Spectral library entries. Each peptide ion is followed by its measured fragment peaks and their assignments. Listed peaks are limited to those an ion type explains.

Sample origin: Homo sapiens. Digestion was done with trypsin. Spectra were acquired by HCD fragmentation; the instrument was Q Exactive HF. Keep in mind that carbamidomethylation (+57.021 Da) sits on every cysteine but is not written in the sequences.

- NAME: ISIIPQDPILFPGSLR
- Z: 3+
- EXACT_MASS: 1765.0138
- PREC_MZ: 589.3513
999.614  32 = y9+
789.469  50 = y7+
676.374  51 = y6+
551.285  21 = PQDPI internal
529.313  100 = y5+
432.259  16 = y4+
341.147  54 = PQD internal
324.232  12 = IIP internal
314.210  18 = b3+
296.196  33 = b3-H2O+
265.159  26 = y5++
201.124  28 = b2+
175.119  42 = y1+
173.130  17 = a2+
END
Match confidence: 99%

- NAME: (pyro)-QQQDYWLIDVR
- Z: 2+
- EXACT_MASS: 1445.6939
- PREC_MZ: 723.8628
1207.599  6 = y9+
964.528  17 = y7+
832.333  23 = b6+
801.469  63 = y6+
646.243  17 = b5+
615.387  56 = y5+
502.302  25 = y4+
483.185  83 = b4+
466.159  12 = b4-NH3+
389.217  46 = y3+
368.156  25 = b3+
351.132  6 = b3-NH3+
274.189  100 = y2+
244.094  30 = QD internal
240.099  26 = b2+
212.105  11 = a2+
175.120  30 = y1+
159.093  7 = W immonium
158.095  5 = y1-NH3+
136.077  39 = Y immonium
101.072  14 = Q immonium
END
Match confidence: 99%

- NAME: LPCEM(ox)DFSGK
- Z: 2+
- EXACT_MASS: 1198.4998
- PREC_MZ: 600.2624
925.376  15 = y8-CH4SO+
543.717  75 = y9++
511.719  40 = y9-CH4SO++
438.235  16 = y4+
291.167  11 = y3+
204.136  15 = y2+
183.151  12 = a2+
147.114  23 = y1+
130.087  12 = y1-NH3+
129.103  45 = y1-H2O+
120.081  20 = F immonium
102.056  11 = E immonium
86.097  100 = L/I immonium
84.082  31 = K-NH3 immonium
84.045  12 = E-H2O immonium
END
Match confidence: 99%

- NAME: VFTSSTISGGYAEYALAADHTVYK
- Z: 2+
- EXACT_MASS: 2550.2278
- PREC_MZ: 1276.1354
1928.933  49 = y18+
1798.805  28 = y17-NH3+
1380.682  54 = y12+
1267.605  28 = parent-NH3++
1251.644  79 = y11+
1088.577  67 = y10+
1017.540  57 = y9+
904.454  100 = y8+
833.422  74 = y7+
762.382  54 = y6+
718.379  36 = b7-H2O+
647.354  96 = y5+
623.300  18 = b6+
605.296  54 = b6-H2O+
510.302  27 = y4+
504.250  22 = b5-H2O+
435.223  21 = b4+
417.216  41 = b4-H2O+
409.240  18 = y3+
371.192  16 = LAAD internal
348.195  26 = b3+
310.178  29 = y2+
258.108  18 = AAD internal
247.145  39 = b2+
219.150  32 = a2+
END
Match confidence: 99%

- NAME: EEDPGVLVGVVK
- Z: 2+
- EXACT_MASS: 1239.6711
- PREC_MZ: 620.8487
867.575  34 = y9+
770.518  17 = y8+
614.436  35 = y6+
501.345  16 = y5+
453.168  7 = b4-H2O+
434.292  34 = y9++
402.277  16 = y4+
356.106  13 = b3-H2O+
270.113  7 = DPG internal
259.095  7 = b2+
254.152  9 = PGV internal
246.183  12 = y2+
241.084  32 = b2-H2O+
231.099  20 = a2+
147.114  26 = y1+
130.086  15 = y1-NH3+
129.103  30 = y1-H2O+
102.056  20 = a1+
88.040  9 = D immonium
86.097  100 = L/I immonium
END
Match confidence: 99%